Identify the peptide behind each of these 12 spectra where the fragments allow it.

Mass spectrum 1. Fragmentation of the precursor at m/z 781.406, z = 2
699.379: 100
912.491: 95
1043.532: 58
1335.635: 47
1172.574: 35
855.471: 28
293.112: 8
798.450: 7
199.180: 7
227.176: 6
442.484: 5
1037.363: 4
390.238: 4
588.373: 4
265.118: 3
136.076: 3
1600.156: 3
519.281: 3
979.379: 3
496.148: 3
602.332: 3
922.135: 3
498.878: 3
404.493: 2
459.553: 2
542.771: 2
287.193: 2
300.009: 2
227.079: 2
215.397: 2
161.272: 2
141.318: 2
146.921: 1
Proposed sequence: ILYEMGGVPENIAR (confident)
PTMs: none; Chemical formula: C69H112N18O21S; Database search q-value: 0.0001; Order not fixed by the main ion series: E10-R14
Labelled peaks: y5 (602.332); y6 (699.379); y7 (798.450); y8 (855.471); y9 (912.491); y10 (1043.532); y11 (1172.574); y12 (1335.635); b2 (227.176); b3 (390.238); b4 (519.281); a2 (199.180); internal YE-CO (265.118); internal YE (293.112); immonium Y (136.076)

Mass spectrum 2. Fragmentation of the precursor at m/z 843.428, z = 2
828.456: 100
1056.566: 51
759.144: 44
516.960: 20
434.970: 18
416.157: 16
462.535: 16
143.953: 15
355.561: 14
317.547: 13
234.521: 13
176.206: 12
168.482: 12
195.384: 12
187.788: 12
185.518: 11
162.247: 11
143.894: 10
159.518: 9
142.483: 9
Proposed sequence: NWDTILDPLDQSLR (tentative)
Labelled peaks: y7 (828.456); y9 (1056.566); b3 (416.157)

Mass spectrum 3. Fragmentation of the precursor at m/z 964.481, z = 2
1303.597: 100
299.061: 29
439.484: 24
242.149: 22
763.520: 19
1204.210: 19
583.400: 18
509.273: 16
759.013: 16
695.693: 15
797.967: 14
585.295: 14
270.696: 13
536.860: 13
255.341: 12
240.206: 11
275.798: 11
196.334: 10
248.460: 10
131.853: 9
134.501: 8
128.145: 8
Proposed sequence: AAVVGNLPDSYQQFQYK (tentative)
Labelled peaks: y4 (585.295); y10 (1303.597); b3 (242.149)

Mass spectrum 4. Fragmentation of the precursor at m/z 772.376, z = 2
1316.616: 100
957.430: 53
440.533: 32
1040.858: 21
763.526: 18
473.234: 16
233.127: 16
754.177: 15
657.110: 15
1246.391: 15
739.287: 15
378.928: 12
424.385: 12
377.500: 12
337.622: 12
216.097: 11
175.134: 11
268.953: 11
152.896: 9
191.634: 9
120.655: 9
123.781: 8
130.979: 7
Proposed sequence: VQPYVTYGYPNDK (fairly confident)
PTMs: none; Chemical formula: C72H102N16O22; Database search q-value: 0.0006; Order not fixed by the main ion series: V1-Q2, P3-V5, T6-Y9, P10-K13
Labelled peaks: y4 (473.234); y8 (957.430); y11 (1316.616)

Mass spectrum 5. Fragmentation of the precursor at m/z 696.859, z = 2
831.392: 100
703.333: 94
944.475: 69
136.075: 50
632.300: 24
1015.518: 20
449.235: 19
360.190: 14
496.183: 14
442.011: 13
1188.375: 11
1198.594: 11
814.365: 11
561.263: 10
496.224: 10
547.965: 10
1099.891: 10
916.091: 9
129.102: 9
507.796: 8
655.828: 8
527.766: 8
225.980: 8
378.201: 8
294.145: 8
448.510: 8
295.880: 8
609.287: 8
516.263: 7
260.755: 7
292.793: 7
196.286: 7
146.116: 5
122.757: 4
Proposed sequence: LTYALQAAEQER (confident)
PTMs: none; Chemical formula: C60H97N17O21; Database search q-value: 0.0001; Order not fixed by the main ion series: L1-Y3, E9-R12
Labelled peaks: y4 (561.263); y5 (632.300); y6 (703.333); y7 (831.392); y8 (944.475); y9 (1015.518); b3 (378.201); b4 (449.235); y7-NH3 (814.365); b3-H2O (360.190); immonium Y (136.075)

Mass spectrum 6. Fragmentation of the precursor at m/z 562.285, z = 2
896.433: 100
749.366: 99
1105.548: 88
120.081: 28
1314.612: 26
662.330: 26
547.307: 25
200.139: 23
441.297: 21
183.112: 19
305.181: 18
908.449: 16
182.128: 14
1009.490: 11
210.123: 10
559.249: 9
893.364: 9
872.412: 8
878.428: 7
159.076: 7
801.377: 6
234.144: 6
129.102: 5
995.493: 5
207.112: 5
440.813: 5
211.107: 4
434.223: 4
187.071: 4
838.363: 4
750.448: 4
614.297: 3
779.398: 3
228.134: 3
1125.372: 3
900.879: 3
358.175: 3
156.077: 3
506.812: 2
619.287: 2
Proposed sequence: QVFSDLEASK (confident)
PTMs: none; Chemical formula: C49H78N12O18; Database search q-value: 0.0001; Order not fixed by the main ion series: S9-K10
Labelled peaks: y2 (234.144); y3 (305.181); y4 (434.223); y5 (547.307); y6 (662.330); y7 (749.366); y8 (896.433); y9 (995.493); b2 (228.134); y1-H2O (129.102); y8-H2O (878.428); b2-H2O (210.123); b2-NH3 (211.107); b3-NH3 (358.175); b5-H2O (559.249); b7-H2O (801.377); b8-H2O (872.412); a2 (200.139); internal AS (159.076); immonium F (120.081)

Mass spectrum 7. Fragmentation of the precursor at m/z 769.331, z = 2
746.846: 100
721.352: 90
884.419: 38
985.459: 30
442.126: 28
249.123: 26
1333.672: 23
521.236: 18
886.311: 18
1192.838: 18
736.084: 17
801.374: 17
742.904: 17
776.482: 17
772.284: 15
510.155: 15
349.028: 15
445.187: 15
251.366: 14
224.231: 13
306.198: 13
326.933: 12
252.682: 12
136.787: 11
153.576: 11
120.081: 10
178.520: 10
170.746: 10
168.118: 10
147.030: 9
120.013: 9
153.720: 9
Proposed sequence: FEEM[Oxidation]TYTVDQMK (fairly confident)
PTMs: oxidation on M4; Chemical formula: C66H100N14O24S2; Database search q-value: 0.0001; Order not fixed by the main ion series: F1-M4, T7-V8, D9-K12
Labelled peaks: y4 (521.236); y6 (721.352); y7 (884.419); y8 (985.459); a2 (249.123); immonium F (120.081)

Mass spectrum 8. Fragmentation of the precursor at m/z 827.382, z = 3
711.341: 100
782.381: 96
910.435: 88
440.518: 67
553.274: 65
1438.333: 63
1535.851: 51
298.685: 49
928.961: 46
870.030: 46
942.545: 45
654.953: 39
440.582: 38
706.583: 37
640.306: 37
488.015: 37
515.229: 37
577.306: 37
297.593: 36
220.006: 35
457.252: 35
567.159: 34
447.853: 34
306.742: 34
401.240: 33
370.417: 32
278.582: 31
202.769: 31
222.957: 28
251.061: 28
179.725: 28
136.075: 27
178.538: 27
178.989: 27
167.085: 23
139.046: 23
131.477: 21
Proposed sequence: SEGDLLQNGAYFTSSGAAASGSYAR (tentative)
Labelled peaks: y5 (553.274); y6 (640.306); y7 (711.341); y8 (782.381); y10 (910.435); immonium Y (136.075)

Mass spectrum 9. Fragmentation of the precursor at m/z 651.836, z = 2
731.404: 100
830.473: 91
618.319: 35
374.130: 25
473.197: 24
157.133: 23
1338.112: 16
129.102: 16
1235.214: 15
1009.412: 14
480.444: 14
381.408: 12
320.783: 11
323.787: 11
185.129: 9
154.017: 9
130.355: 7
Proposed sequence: NGSDVVLVDTAGR (fairly confident)
PTMs: none; Chemical formula: C53H91N17O21; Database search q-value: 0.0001; Order not fixed by the main ion series: N1-D4, V8-R13
Labelled peaks: y6 (618.319); y7 (731.404); y8 (830.473); b4 (374.130); b5 (473.197)

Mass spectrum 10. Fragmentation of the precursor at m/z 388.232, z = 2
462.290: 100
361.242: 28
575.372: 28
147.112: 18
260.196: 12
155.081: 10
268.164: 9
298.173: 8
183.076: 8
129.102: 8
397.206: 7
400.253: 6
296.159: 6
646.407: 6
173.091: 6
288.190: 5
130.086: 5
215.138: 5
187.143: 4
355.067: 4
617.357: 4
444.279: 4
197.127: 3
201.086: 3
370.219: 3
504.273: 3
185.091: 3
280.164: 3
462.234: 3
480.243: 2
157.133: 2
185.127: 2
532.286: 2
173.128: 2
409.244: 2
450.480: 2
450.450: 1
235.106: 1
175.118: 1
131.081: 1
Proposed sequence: EAITTIK (confident)
PTMs: none; Chemical formula: C34H62N8O12; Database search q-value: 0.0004; Order not fixed by the main ion series: none
Labelled peaks: y1 (147.112); y2 (260.196); y3 (361.242); y4 (462.290); y5 (575.372); y5^2+ (288.190); y6 (646.407); b2 (201.086); y1-H2O (129.102); y1-NH3 (130.086); y4-H2O (444.279); b2-H2O (183.076); b3-H2O (296.159); b4-H2O (397.206); a2 (173.091); internal AI-CO (157.133); internal AI (185.127); internal IT-CO (187.143); internal IT-H2O (197.127); internal IT (215.138)

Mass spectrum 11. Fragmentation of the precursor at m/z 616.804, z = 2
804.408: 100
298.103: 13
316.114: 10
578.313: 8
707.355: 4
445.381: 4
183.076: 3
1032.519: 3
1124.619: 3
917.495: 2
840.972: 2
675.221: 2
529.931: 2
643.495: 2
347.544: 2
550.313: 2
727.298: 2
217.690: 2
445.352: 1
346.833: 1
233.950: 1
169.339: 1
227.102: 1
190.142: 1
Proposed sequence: EADLPESGTSVK (fairly confident)
PTMs: none; Chemical formula: C51H85N13O22; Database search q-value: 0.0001; Order not fixed by the main ion series: E1-A2, S7-K12
Labelled peaks: y6 (578.313); y7 (707.355); y8 (804.408); y9 (917.495); y10 (1032.519); b3 (316.114); b2-H2O (183.076); b3-H2O (298.103); internal PE (227.102)

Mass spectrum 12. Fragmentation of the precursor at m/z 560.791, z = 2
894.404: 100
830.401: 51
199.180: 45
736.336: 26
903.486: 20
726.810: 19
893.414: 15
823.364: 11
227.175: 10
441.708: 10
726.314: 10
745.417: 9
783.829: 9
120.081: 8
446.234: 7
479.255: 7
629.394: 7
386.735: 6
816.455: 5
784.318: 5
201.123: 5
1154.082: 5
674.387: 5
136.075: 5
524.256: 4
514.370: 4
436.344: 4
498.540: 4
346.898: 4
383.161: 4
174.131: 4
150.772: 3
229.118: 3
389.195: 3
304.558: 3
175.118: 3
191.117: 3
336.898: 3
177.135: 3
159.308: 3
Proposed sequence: LIASPDMM[Oxidation]VK (tentative) / LIASPDM[Oxidation]MVK (doubtful)
Positional isomers that this scan does not fully resolve.
Labelled peaks (best match): y4 (524.256); y6 (736.336); y7 (823.364); y8 (894.404); b2 (227.175); y8-CH4SO (830.401); a2 (199.180)

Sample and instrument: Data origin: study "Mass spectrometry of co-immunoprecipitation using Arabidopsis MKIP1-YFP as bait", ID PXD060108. The sample was prepared from Arabidopsis thaliana. Digest: trypsin. The spectra were recorded on Q Exactive. Processing: isotope clusters collapsed and converted to charge 1; other peaks left as measured.